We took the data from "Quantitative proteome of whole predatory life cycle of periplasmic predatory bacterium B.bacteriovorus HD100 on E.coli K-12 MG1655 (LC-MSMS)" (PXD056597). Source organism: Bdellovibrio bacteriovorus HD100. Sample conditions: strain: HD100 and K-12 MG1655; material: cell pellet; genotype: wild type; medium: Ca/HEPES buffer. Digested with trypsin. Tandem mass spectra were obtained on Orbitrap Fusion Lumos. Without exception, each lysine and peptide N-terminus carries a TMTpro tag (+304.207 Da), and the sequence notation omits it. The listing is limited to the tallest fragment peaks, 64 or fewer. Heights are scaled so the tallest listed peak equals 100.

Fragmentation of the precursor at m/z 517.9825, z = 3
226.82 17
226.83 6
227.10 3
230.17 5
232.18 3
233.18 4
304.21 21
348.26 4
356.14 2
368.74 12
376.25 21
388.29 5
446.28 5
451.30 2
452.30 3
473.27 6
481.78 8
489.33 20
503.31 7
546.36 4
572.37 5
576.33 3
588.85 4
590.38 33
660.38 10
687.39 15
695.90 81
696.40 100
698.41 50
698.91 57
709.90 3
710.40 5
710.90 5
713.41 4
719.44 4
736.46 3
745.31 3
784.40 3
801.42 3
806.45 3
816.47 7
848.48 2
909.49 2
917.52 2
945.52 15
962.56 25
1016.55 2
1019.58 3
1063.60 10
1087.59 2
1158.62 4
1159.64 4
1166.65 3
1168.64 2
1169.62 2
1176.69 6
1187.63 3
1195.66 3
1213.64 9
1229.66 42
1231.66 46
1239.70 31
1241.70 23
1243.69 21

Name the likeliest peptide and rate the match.
ALTPEEKR
Confidence in the match: confident

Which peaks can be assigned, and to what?
y2++	304.21
a1	348.26
internal PEE	356.14
y3++	368.74
b1	376.25
y5-NH3++	473.27
y5++	481.78
b2	489.33
b3-H2O	572.37
y7++	588.85
b3	590.38
y3-NH3	719.44
y3	736.46
b5	816.47
y4-NH3	848.48
b6	945.52
y5	962.56
y6	1063.60
y7	1176.69

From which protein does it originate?
Uncharacterized protein (Bd2738, Q6MJN4), residues 144 to 151.